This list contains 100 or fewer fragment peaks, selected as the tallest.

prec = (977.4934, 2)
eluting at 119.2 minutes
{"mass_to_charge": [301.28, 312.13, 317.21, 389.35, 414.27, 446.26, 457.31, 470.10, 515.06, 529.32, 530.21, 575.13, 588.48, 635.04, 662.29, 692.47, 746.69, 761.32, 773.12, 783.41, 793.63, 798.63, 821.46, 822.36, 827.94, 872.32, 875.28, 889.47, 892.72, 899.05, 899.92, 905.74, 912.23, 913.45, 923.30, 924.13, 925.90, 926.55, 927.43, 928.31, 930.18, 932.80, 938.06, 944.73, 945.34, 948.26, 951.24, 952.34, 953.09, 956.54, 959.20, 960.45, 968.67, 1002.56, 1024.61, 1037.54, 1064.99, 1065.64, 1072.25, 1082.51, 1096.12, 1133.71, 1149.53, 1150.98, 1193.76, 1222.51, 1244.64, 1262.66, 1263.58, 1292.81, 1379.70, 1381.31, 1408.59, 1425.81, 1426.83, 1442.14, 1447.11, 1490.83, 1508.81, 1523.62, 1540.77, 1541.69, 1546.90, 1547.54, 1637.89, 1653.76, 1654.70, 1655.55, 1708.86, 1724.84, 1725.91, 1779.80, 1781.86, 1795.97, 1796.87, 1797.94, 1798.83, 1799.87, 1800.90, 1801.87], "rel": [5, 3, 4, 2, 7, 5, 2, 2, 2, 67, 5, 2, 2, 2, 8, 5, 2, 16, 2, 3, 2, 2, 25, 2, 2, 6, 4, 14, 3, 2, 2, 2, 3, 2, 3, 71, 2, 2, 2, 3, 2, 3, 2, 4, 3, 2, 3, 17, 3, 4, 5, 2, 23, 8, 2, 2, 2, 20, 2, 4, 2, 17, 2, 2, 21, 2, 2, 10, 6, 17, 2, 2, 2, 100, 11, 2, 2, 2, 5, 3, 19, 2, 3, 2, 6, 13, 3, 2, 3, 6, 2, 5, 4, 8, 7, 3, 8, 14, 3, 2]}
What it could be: {"(tmt)-ALDYEMLQVSEEAAR": "almost certain, 99%"}
Theoretical neutral mass: 1952.9716 Da | Error: +0.3 ppm | Bond coverage: 14 of 14 | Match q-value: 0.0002 | Source protein: Ribonuclease TUDOR 1 (PAPYR_394, A0ABQ8UVL2) | Position in protein: 449-463 | Observed mass: 1952.972 Da | Order taken from the database: none
Peak labels: [(301.28, "b_1+"), (317.21, "y_3+"), (414.27, "b_2+"), (446.26, "y_4+"), (529.32, "b_3+"), (530.21, "b_3+ 13C"), (662.29, "y_6+"), (692.47, "b_4+"), (761.32, "y_7+"), (821.46, "b_5+"), (822.36, "b_5+ 13C"), (889.47, "y_8+"), (952.34, "b_6+"), (968.67, "precursor-H2O++"), (1002.56, "y_9+"), (1065.64, "b_7+"), (1133.71, "y_10+"), (1193.76, "b_8+"), (1262.66, "y_11+"), (1263.58, "y_11+ 13C"), (1292.81, "b_9+"), (1379.70, "b_10+"), (1425.81, "y_12+"), (1426.83, "y_12+ 13C"), (1490.83, "b_11-H2O+"), (1508.81, "b_11+"), (1523.62, "y_13-NH3+"), (1540.77, "y_13+"), (1541.69, "y_13+ 13C"), (1637.89, "b_12+"), (1653.76, "y_14+"), (1654.70, "y_14+ 13C"), (1708.86, "b_13+"), (1779.80, "b_14+")]

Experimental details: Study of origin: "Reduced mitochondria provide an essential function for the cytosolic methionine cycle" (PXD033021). The analysed material came from Paratrimastix pyriformis. Recorded for this sample: material: cells; tmt channels: differential centrifugation subcellular fractions (LOPIT). Proteins were subjected to digestion with trypsin. Spectra were recorded on Orbitrap Fusion using CID fragmentation. Expect fragment mass errors of up to 0.5 m/z.